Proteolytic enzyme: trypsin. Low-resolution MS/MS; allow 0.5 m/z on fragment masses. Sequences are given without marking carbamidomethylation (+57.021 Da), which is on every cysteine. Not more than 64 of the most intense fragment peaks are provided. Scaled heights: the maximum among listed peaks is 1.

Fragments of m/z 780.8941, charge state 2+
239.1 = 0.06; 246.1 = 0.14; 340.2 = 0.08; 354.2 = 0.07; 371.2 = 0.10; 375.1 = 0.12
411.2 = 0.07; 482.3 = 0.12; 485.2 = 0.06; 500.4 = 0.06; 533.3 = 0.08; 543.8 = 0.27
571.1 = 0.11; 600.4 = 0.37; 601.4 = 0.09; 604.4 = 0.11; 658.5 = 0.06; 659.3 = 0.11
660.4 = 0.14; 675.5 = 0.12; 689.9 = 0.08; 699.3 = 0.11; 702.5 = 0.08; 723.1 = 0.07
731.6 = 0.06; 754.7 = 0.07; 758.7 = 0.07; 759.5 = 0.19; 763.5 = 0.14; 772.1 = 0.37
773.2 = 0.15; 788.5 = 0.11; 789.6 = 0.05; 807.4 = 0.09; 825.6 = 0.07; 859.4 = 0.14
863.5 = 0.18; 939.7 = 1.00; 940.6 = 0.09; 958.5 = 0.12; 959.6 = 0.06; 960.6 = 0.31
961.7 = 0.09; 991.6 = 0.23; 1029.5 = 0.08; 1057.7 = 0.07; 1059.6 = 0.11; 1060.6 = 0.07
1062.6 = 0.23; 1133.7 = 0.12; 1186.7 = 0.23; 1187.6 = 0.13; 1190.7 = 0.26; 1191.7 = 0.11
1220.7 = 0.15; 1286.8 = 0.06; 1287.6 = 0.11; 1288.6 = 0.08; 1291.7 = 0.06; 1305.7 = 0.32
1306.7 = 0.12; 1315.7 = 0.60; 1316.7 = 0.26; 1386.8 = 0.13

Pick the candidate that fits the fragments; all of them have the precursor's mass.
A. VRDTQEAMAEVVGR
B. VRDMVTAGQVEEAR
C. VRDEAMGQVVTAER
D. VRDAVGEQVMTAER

Answer B: VRDMVTAGQVEEAR. Matched ions (b and y): 7 for A, 19 for B, 12 for C and 8 for D.

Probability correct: 0.99
Peaks accounted for:
246.1: y2
375.1: y3
788.5: y7
859.4: y8
960.6: y9
1059.6: y10
1190.7: y11
1305.7: y12
371.2: b3
601.4: b5
702.5: b6
958.5: b9
1057.7: b10
1186.7: b11
1315.7: b12
658.5: b12++
1386.8: b13
1287.6: y12-H2O
239.1: b2-NH3
354.2: b3-NH3
485.2: b4-NH3
772.1: prec-H2O++
789.6: y7 isotope
959.6: b9 isotope
961.7: y9 isotope
1060.6: y10 isotope
1187.6: b11 isotope
1191.7: y11 isotope
1288.6: y12-H2O isotope
1306.7: y12 isotope
1316.7: b12 isotope